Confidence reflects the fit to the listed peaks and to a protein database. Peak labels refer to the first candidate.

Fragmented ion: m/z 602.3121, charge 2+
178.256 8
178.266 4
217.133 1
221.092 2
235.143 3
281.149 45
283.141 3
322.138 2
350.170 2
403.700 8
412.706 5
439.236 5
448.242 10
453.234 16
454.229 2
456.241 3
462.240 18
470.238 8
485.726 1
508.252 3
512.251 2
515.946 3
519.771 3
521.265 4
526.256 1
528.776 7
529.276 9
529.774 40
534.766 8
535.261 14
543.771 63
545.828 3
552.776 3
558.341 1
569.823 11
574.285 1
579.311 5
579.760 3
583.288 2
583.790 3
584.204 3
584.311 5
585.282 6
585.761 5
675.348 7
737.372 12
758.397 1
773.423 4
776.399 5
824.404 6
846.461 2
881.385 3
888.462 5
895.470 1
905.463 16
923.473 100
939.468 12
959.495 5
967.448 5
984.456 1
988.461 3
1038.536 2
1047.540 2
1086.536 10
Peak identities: y2 +YV (281.15), y6 (675.35), y8 +NV (888.46), y9 +A (959.50), y10(2+) +P (528.78), b5 (529.28), b7 +AH (737.37), b8 +S (824.40), b8(2+) (412.71), b9 +V (923.47), b9(2+) (462.24), b10 +Y (1086.54), b10(2+) (543.77), y10-18 (1038.54), y10-18(2+) (519.77), b5-17 (512.25), b6-17 (583.29), b8-18(2+) (403.70), b9-18 (905.46), b9-18(2+) (453.23), b10-18(2+) (534.77), b10-17(2+) (535.26), a2 (217.13), internal-PAN (283.14), internal-SVY (350.17)
Ranked matches:
1. FPANVAHSVYV, 99%
Modifications: none; Theoretical neutral mass: 1202.6084 Da; Precursor mass error: +1.0 ppm; Matched intensity: 66%; Bonds covered: 8 of 10; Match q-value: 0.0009; Protein match: PRELI domain-containing protein 1, mitochondrial (PRELID1, Q9Y255); Protein positions: 70-80; Organism: Homo sapiens; Observed mass: 1202.610 Da; Residues the ladder does not order: N4-V5, A6-H7

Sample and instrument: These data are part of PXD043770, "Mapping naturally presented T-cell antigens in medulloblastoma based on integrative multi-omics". The sample was sourced from Homo sapiens. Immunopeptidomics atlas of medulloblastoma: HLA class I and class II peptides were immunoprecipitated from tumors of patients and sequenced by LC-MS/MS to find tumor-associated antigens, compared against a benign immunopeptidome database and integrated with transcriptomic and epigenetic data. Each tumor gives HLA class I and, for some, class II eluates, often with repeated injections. Sample details: material: brain tumor tissue; clinical group: medulloblastoma; extract: HLA class I immunoprecipitation (W6/32). Which protease was used? None; the peptides were measured undigested. The instrument was Orbitrap Fusion Lumos, and the fragmentation method was CID.